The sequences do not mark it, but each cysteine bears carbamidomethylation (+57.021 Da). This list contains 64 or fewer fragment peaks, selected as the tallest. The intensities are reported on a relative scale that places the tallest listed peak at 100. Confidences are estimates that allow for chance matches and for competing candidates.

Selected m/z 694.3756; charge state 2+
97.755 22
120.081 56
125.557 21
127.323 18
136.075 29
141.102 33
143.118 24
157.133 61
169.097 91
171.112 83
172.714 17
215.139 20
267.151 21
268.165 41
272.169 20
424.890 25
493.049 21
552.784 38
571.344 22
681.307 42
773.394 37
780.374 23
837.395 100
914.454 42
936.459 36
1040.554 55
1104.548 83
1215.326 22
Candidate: VALPAVGVMDM(ox)LR
Match confidence: 0.70
Runners-up: VALPAVGVM(ox)DMLR 0.25
Observed mass: 1386.737 Da
Fragment ions under the best match:
mz,ion
143.118,a2
171.112,b2
268.165,int PAV
552.784,y10^2+
681.307,y5
773.394,y7-CH4SO
780.374,y6
837.395,y7
936.459,y8
1040.554,y10-CH4SO
1104.548,y10

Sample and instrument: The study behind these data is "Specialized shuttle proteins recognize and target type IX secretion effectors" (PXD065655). The biological source of the sample is Flavobacterium johnsoniae. The sample: strain: CJ1827 (streptomycin-resistant derivative of ATCC 17061); material: cell lysate; medium: Casitone Yeast Extract (CYE); extract: anti-GFP co-immunoprecipitation after DSSO cross-linking. Protein cleavage by trypsin. Which instrument? Q Exactive Plus. Fragment peaks have been charge-reduced to 1+ wherever their charge could be determined.